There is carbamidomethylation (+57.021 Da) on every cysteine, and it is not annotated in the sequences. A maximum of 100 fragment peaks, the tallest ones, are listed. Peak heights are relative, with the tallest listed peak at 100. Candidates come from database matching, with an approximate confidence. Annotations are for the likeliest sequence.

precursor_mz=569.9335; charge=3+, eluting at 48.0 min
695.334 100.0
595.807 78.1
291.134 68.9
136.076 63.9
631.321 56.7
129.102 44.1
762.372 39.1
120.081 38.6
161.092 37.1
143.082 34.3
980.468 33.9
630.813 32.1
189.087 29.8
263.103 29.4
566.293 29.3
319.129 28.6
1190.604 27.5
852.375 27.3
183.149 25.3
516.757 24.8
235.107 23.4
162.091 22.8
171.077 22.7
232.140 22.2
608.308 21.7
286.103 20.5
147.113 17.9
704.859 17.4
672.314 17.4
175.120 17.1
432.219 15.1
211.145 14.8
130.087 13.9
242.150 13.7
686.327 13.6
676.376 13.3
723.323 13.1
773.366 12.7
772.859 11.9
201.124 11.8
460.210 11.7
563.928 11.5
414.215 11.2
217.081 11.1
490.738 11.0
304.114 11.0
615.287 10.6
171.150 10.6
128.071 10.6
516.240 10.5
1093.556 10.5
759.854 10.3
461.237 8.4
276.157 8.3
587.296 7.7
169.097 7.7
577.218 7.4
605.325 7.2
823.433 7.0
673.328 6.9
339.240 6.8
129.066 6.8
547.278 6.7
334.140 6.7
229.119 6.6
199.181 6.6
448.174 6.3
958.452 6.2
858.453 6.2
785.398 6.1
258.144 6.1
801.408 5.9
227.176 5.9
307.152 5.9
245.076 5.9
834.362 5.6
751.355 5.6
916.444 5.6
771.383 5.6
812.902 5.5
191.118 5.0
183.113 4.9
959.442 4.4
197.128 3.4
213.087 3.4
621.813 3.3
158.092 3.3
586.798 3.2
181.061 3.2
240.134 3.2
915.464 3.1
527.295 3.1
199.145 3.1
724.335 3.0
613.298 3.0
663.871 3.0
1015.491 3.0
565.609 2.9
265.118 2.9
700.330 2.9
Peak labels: 175.120 y1; 232.140 y2; 432.219 y4; 460.210 y8++; 566.293 y10++; 630.813 y11++; 695.334 y12++; 759.854 y13++; 319.129 b2; 448.174 b3; 577.218 b4; 516.757 b8++; 158.092 y1-NH3; 414.215 y4-H2O; 265.118 y5-H2O++; 621.813 y11-H2O++; 686.327 y12-H2O++; 751.355 y13-NH3++; 1015.491 b8-NH3; 162.091 a1; 291.134 a2; 563.928 parent-H2O+++; 136.076 Imm-Y
Leading candidate: [Delta:H(2)C(2)]-YEEEVLSREDAEGR, 80%

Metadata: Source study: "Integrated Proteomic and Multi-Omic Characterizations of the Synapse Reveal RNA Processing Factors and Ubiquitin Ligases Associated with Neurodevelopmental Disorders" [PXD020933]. The study covers Homo sapiens and Mus musculus. PSD fractionation (sucrose/Triton/deoxycholate) or antibody immunoprecipitation from cortex lysate; SDS-PAGE, gel slices trypsin-digested, peptides extracted, stage-tip desalting; nanoLC (EASY-nLC1200) on Q Exactive Plus Orbitrap. Conditions of this sample: strain: hiPSC-derived induced neurons; material: induced neurons; time: 3 weeks; extract: postsynaptic density fraction. The protease here was trypsin. Precursors were fragmented using HCD.